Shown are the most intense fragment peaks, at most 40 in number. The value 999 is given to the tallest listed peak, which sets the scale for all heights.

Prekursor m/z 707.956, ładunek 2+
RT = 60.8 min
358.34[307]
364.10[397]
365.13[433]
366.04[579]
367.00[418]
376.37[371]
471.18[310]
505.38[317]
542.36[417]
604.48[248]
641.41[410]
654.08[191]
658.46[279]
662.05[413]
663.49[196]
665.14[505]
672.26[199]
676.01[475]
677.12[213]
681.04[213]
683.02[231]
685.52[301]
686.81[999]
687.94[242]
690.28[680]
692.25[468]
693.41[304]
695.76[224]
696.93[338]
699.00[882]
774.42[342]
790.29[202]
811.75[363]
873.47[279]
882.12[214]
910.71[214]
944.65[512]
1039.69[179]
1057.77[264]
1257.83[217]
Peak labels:
* 376.37 = y1+
* 505.38 = y2+
* 604.48 = y3+
* 774.42 = y4+
* 873.47 = y5+
* 944.65 = y6+
* 1057.77 = y7+
* 358.34 = b1+
* 471.18 = b2+
* 542.36 = b3+
* 641.41 = b4+
* 811.75 = b5+
* 910.71 = b6+
* 1039.69 = b7+
* 699.00 = parent-H2O++
Best hit: (tmt)-QIAVK(ac)VEK(tmt) [0.99]
Mods: a TMT 6/10/11-plex tag on the N-terminus, acetylation on K5 and a TMT 6/10/11-plex tag on K8; Molecular formula: C59[13C]8H117N13[15N]2O17; Theoretical neutral mass: 1413.8961 Da; Matched intensity: 38%; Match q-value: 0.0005; Taxon: Homo sapiens; Measured neutral mass: 1413.897 Da

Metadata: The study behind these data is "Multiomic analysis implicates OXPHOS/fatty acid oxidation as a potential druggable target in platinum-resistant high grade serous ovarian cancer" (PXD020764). Biological source: Homo sapiens. The sample: material: cells; health: high grade serous ovarian cancer; extract: acetyl-lysine peptide enrichment (acetylome); multiplexed conditions: cell line pairs (platinum-sensitive and resistant), carboplatin 8 h, 24 h or vehicle, plus bridge channel. The protein sample was treated with trypsin for digestion. Acquisition: CID on Orbitrap Fusion. Fragment m/z values are accurate only to about 0.5.